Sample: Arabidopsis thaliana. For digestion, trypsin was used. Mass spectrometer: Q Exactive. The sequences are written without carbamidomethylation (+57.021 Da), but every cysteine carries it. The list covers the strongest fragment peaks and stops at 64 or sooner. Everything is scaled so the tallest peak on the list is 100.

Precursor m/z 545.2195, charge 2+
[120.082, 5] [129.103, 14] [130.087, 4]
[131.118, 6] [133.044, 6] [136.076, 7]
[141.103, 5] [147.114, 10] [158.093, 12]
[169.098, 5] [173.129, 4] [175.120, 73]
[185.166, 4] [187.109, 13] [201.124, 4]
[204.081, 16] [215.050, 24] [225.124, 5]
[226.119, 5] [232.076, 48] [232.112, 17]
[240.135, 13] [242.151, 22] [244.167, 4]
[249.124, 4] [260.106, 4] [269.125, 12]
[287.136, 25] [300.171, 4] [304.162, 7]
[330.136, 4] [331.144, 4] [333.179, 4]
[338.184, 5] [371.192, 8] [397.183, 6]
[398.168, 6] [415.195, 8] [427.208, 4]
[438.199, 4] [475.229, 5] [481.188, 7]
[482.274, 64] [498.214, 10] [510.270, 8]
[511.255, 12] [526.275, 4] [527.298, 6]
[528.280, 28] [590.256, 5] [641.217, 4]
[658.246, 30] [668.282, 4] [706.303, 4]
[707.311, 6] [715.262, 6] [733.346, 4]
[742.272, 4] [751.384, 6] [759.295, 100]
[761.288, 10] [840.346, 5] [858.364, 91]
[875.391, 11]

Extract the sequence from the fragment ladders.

Precursor m/z 545.2195 at 2+ works out to 1088.424 Da neutral mass.

y ladder (C-terminus first), start = water + proton (19.018):
y1 175.120: +156.102 = R
y2 338.184: +163.064 = Y
y3 498.214: +160.030 = C(+57.02)
y4 658.246: +160.032 = C(+57.02)
y5 759.295: +101.049 = T
y6 858.364: +99.069 = V
The whole peptide (MH+) lies 231.07 above the last y ion, matching a gap that could be A + C(+57.02)

Reading from the N-terminal end, the b series starts at a proton (1.007):
b2 232.076: +231.069 = a gap that could be A + C(+57.02)
b3 331.144: +99.068 = V

Combined: {231.069}VTCCYR. These steps give only the mass of each gap.

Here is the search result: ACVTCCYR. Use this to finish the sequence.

231.069 = AC[Carbamidomethyl] (calculated 231.068)
Total: 1088.420 Da calculated, 1088.424 Da from the precursor.

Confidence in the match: almost certain
Fragment assignments:
mz,ion
133.04,C(cam) immonium
136.08,Y immonium
158.09,y1-NH3
173.13,VT-CO internal
175.12,y1
201.12,VT internal
204.08,a2
232.08,b2
232.11,CV-CO internal
260.11,CV internal
331.14,b3
338.18,y2
481.19,y3-NH3
498.21,y3
641.22,y4-NH3
658.25,y4
742.27,y5-NH3
759.30,y5
840.35,y6-H2O
858.36,y6